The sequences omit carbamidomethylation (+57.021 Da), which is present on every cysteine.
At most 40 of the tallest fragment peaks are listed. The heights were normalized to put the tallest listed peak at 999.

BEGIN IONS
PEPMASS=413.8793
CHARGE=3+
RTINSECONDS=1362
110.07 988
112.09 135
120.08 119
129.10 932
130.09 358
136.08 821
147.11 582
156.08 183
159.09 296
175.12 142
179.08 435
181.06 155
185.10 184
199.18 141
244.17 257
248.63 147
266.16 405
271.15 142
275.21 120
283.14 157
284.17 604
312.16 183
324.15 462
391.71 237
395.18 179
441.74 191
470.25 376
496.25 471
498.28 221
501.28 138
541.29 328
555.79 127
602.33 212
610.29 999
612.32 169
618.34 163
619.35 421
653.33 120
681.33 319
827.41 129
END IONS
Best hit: EDIRNAAWHK
Confidence: 0.99
Not ruled out: none in contention
PTMs: none | Calculated mass: 1238.6156 Da | Error: +0.4 ppm | Order taken from the database: R4-A6
Fragment assignments: 147.11 y1; 284.17 y2; 470.25 y3; 541.29 y4; 271.15 y4(2+); 441.74 y7(2+); 498.28 y8(2+); 555.79 y9(2+); 129.10 y1-H2O; 130.09 y1-NH3; 266.16 y2-H2O; 496.25 b4-H2O; 248.63 b4-H2O(2+); 610.29 b5-H2O; 681.33 b6-H2O; 324.15 internal-WH; 395.18 internal-AWH; 110.07 Imm-H; 112.09 Imm-R-NH3; 159.09 Imm-W

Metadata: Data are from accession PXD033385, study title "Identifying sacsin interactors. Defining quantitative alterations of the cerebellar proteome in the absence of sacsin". The study's record names Homo sapiens and Mus musculus. Sample details: strain: C57BL/6; material: cerebellum; genotype: Sacs knockout; extract: whole tissue lysate (8 M urea); method: Orbitrap Exploris 480. The protease here was trypsin. The experiment used HCD for fragmentation.